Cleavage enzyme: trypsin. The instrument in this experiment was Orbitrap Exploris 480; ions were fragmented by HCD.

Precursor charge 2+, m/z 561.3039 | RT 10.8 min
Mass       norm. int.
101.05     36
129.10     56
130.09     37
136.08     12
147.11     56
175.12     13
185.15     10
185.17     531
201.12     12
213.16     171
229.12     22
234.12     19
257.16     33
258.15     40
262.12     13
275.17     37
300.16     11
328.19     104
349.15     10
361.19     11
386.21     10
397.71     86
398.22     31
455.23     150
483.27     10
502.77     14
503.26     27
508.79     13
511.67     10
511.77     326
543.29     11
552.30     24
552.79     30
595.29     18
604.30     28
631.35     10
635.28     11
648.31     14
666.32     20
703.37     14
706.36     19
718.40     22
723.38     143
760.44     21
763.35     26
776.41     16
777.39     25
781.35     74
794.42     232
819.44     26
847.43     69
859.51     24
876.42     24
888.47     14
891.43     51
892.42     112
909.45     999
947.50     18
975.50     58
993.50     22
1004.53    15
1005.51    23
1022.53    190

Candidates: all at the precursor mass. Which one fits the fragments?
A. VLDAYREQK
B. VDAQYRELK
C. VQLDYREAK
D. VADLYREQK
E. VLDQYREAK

A fits best. The counts of b and y ions that match are 14 for A, 4 for B, 4 for C, 8 for D and 10 for E.

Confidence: 0.99
Peaks accounted for:
ion	m/z
y1-18	129.10
y1-17	130.09
immonium Y	136.08
y1	147.11
a2	185.17
int LD-28	201.12
b2	213.16
int LD	229.12
y2-18	257.16
y2-17	258.15
y2	275.17
int LDA	300.16
b3	328.19
y3-18	386.21
y6^2+	397.71
y7^2+	455.23
y8-18^2+	502.77
y8^2+	511.77
y4-17	543.29
parent-18^2+	552.30
parent-17^2+	552.79
y5-17	706.36
b6	718.40
y5	723.38
y6-18	776.41
y6-17	777.39
y6	794.42
a7	819.44
b7	847.43
y7-18	891.43
y7-17	892.42
y7	909.45
a8	947.50
b8	975.50
y8-18	1004.53
y8-17	1005.51
y8	1022.53
Probable second peptide in the scan: AYNAVTPSSGR (2+, m/z 561.78): y1 175.12, b3 349.15, y5 503.26, y6 604.30, y7 703.37